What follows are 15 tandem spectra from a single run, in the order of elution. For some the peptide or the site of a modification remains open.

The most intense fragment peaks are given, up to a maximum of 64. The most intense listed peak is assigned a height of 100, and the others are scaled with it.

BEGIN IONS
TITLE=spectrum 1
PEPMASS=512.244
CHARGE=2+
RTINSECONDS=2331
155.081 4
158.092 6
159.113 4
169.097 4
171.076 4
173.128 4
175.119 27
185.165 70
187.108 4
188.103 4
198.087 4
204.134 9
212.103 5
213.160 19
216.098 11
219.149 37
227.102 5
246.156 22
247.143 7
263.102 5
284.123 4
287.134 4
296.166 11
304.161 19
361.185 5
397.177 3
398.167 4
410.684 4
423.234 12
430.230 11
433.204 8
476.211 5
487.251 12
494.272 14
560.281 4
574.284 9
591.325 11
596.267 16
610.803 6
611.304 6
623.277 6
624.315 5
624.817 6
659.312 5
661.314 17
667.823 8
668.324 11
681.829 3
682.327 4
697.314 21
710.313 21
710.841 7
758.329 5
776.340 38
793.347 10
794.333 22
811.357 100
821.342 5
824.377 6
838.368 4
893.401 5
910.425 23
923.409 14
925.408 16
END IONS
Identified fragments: y2 +GK at 204.134; y4 +PE at 430.230; y5 +G at 487.251; y6 +S at 574.284; y7 +S at 661.314; y8 +D at 776.340; y9 +F at 923.409; b2 +VF at 247.143; y2-NH3 at 187.108; y8-H2O at 758.329; a2 at 219.149; int. GPE at 284.123
Peptide call: VFDSSGPEGK as its M+1 isotope
Chance of being right: 90%
Chemical formula: C44H67N11O17

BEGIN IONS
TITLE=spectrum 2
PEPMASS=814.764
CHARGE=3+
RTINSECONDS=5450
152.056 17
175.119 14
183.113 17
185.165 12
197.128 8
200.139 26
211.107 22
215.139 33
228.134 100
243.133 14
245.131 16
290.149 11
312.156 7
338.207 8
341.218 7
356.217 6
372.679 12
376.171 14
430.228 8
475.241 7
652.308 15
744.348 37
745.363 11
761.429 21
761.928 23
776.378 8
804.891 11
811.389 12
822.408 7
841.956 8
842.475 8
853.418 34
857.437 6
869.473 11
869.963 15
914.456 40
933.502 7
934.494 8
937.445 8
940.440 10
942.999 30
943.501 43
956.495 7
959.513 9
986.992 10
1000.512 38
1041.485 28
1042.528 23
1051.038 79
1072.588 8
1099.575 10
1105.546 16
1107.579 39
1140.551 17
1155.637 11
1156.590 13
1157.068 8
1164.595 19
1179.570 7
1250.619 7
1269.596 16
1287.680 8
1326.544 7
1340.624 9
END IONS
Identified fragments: none made
Peptide call: no reliable match

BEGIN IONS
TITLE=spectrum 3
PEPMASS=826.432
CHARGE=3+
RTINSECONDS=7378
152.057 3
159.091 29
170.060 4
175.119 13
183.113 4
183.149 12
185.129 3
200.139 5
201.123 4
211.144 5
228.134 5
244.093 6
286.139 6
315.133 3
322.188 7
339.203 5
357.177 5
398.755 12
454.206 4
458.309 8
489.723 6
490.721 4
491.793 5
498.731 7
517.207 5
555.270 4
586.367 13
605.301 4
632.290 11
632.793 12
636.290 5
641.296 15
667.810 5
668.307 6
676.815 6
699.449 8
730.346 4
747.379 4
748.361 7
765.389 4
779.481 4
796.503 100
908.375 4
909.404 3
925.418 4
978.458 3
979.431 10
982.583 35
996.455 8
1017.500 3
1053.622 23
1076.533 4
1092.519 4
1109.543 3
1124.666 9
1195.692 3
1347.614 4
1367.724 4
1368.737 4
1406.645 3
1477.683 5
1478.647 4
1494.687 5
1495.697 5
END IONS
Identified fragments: none made
Peptide call: unidentified
Some peaks fit a peptide that may have been co-isolated: QVEGHTIC[Carbamidomethyl]ALGDAAAWPIQGLIR (3+), giving y1 at 175.119; b2 at 228.134; b3 at 357.177; y4 at 458.309; y5 at 586.367; y6 at 699.449; b7 at 765.389; y7 at 796.503; b8 at 925.418; y8 at 982.583; b9 at 996.455; y9 at 1053.622; b10 at 1109.543; y11 at 1195.692

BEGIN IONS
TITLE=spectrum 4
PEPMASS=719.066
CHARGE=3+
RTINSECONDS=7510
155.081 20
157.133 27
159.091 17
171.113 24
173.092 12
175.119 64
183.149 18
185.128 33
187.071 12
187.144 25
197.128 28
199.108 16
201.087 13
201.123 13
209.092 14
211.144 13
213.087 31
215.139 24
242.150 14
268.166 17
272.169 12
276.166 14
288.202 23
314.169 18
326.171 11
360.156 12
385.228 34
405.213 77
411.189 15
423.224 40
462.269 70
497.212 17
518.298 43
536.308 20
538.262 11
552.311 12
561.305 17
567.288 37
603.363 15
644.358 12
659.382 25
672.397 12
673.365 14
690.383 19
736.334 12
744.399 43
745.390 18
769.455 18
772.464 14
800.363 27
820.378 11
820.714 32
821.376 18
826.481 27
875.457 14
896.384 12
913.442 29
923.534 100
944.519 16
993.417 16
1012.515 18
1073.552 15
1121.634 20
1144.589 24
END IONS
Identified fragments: none made
Peptide call: unidentified
Some peaks fit a peptide that may have been co-isolated: KPEMDAQLVAESIAQQLER (3+), giving y1 at 175.119; y5 at 673.365; y6 at 744.399; b7 at 800.363; b8 at 913.442; y8 at 944.519; b9 at 1012.515; y9 at 1073.552; y10 at 1144.589

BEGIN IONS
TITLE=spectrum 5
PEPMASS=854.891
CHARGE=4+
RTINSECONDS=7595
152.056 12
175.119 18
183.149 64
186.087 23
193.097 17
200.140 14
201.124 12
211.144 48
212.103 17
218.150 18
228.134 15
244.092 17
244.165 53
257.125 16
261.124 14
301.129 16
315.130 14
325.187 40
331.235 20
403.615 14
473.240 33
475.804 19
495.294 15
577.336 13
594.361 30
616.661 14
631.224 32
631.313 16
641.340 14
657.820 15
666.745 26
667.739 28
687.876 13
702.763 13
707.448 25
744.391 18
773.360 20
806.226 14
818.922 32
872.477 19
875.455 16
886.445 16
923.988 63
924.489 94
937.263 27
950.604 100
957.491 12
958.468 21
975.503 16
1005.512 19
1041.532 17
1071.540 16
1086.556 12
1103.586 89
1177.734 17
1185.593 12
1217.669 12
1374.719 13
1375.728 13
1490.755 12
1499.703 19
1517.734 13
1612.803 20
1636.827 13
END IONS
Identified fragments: none made
Peptide call: unidentified

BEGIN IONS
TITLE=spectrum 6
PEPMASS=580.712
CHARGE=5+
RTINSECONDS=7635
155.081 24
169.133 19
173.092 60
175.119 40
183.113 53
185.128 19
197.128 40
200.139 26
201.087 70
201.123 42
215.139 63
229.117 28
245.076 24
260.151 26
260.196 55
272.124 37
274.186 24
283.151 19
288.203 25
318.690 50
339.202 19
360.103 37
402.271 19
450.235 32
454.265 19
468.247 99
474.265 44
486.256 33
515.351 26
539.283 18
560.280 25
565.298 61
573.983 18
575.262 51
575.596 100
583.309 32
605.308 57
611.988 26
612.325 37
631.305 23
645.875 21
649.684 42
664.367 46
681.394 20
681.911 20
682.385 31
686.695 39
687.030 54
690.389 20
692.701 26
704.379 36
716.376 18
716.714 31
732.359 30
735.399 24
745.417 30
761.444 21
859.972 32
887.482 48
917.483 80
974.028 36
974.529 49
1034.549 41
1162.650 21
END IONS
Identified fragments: none made
Peptide call: unidentified

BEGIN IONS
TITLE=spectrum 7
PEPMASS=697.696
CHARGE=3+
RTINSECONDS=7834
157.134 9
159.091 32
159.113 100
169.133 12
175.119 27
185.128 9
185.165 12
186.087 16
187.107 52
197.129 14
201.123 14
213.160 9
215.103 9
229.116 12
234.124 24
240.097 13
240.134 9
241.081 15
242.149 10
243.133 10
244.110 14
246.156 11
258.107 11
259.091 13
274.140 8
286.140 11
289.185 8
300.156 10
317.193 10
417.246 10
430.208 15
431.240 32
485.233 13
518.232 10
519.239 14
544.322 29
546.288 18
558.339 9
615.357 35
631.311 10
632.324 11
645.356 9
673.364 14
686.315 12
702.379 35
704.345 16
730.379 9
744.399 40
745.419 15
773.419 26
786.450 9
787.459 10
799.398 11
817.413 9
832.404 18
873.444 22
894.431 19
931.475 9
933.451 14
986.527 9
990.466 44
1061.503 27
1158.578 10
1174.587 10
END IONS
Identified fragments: none made
Peptide call: none found
Some peaks fit a peptide that may have been co-isolated: SVSMADLIVLAGC[Carbamidomethyl]AGVEQAAK (3+), giving b2 at 187.107; b3 at 274.140; y3 at 289.185; y4 at 417.246; y5 at 546.288; y6 at 645.356; y7 at 702.379; y8 at 773.419; b8 at 817.413; y9 at 933.451; y10 at 990.466; y11 at 1061.503; y12 at 1174.587

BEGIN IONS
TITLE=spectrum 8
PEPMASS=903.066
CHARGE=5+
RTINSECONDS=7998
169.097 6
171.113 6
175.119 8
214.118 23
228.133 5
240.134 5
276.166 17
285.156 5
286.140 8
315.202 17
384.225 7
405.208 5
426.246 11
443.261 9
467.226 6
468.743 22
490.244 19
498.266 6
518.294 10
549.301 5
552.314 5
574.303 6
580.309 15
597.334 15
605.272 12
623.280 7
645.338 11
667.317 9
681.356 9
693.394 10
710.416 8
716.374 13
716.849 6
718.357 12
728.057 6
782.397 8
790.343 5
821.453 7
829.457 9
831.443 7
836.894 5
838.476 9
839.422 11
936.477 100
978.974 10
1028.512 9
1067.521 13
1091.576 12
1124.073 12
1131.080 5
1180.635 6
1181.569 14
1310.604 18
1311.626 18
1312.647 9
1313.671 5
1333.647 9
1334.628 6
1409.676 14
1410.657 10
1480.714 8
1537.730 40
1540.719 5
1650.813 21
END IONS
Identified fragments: none made
Peptide call: unidentified

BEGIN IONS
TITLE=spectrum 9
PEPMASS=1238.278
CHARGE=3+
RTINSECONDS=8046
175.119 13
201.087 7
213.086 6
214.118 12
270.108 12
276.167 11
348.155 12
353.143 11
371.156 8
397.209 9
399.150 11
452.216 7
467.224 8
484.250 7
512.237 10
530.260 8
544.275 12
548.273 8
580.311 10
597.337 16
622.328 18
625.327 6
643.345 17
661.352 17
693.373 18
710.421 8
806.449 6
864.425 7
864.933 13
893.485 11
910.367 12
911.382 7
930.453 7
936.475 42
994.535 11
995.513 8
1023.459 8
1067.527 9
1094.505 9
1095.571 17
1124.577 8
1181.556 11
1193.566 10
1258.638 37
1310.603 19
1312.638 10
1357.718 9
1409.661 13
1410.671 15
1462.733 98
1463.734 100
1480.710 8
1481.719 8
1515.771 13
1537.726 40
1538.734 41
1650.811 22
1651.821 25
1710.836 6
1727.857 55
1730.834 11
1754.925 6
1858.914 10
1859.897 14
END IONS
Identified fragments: none made
Peptide call: unassigned

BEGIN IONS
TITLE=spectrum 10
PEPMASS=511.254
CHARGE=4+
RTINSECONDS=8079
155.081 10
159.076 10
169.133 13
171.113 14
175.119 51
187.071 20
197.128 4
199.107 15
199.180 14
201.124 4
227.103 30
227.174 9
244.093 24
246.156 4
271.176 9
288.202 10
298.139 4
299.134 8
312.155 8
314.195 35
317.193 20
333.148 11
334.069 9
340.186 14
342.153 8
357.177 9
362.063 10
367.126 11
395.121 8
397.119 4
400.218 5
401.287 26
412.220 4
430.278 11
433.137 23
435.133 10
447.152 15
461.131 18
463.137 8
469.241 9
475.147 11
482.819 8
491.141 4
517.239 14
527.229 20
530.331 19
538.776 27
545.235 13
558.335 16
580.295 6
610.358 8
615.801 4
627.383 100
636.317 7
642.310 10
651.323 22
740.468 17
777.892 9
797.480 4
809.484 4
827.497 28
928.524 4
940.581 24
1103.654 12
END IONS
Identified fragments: none made
Peptide call: no confident match

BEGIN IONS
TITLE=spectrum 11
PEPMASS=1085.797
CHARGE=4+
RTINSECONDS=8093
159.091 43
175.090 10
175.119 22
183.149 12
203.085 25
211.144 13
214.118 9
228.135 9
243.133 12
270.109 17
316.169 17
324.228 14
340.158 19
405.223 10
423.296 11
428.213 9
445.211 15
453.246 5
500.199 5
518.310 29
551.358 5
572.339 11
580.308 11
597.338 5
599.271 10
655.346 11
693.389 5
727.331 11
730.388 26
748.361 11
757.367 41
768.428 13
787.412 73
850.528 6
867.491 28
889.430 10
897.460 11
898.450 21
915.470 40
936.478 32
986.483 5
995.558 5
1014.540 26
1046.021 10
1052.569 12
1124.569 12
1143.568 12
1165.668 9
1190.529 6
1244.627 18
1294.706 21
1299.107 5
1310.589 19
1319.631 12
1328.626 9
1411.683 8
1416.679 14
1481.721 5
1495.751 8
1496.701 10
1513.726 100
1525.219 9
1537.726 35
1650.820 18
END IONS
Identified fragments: none made
Peptide call: unknown

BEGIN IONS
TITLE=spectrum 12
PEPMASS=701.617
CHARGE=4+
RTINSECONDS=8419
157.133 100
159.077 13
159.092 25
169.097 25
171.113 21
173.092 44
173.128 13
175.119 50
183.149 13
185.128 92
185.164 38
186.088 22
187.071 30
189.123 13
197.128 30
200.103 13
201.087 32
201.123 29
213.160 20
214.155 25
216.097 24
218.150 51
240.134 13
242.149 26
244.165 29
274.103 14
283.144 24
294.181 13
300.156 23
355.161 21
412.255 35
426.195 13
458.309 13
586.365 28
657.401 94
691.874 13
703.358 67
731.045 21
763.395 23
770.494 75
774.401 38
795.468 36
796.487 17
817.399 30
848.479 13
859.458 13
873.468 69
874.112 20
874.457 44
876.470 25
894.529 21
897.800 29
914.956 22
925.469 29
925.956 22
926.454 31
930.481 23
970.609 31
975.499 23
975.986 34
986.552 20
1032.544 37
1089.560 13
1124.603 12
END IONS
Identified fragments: y1 +R at 175.119; y5 at 586.365; y8 +GDT at 859.458; y16++ at 926.454; y17++ +V at 975.986; y18++ +I at 1032.544; y20++ +AL at 1124.603; b2 +IA at 185.128; a2 at 157.133; int. GGA at 186.088; int. GAA at 200.103; int. GDT at 274.103; int. VQAL at 412.255; imm(W) at 159.092
Peptide call: IAADGGAALIVDYGDWRSLGDTVQALR
Chance of being right: 90%
Chemical formula: C123H195N35O40

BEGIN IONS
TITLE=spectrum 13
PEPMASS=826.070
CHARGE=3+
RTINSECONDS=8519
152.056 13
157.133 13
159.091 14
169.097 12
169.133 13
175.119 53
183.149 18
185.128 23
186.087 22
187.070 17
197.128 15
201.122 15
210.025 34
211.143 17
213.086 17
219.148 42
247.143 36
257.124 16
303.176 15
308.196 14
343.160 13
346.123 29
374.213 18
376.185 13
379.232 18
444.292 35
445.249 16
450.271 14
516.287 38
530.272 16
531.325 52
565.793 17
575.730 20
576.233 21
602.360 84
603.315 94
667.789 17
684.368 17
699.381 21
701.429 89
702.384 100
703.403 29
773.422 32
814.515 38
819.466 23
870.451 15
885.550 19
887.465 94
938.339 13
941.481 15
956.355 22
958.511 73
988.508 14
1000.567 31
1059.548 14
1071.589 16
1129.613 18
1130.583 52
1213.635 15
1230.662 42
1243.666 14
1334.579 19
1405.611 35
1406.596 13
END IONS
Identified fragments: none made
Peptide call: unidentified
Some peaks fit a peptide that may have been co-isolated: FVEAGKLDGAAAITEDALVASGLVR (3+), giving y1 at 175.119; b2 at 247.143; b3 at 376.185; y4 at 444.292; y5 at 531.325; y6 at 602.360; y7 at 701.429; y8 at 814.515; y9 at 885.550; b10 at 988.508; b11 at 1059.548; b12 at 1130.583; y12 at 1230.662; b13 at 1243.666

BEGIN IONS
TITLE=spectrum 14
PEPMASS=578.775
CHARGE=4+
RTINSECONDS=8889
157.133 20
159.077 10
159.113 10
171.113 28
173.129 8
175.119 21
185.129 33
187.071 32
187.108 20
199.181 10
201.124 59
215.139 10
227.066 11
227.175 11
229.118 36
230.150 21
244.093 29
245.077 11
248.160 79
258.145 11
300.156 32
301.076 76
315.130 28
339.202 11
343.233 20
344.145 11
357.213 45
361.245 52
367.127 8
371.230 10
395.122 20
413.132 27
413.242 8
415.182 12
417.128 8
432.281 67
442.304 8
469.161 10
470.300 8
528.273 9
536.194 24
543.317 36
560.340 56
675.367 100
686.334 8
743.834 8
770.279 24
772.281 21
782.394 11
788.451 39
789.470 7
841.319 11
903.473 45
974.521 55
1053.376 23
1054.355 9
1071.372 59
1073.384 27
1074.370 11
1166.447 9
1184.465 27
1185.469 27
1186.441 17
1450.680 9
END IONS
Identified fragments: none made
Peptide call: no confident match

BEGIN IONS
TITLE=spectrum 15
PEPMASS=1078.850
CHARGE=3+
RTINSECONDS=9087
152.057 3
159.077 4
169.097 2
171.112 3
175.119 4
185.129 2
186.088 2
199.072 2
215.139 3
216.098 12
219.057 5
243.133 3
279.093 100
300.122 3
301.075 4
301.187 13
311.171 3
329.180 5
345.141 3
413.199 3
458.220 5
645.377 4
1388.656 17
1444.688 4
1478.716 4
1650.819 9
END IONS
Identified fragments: none made
Peptide call: no confident match

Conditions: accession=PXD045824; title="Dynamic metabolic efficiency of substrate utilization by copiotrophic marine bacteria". Species listed for the study: Alteromonas macleodii and Ruegeria pomeroyi DSS-3. Proteolysis: trypsin. Data acquired on Orbitrap Fusion.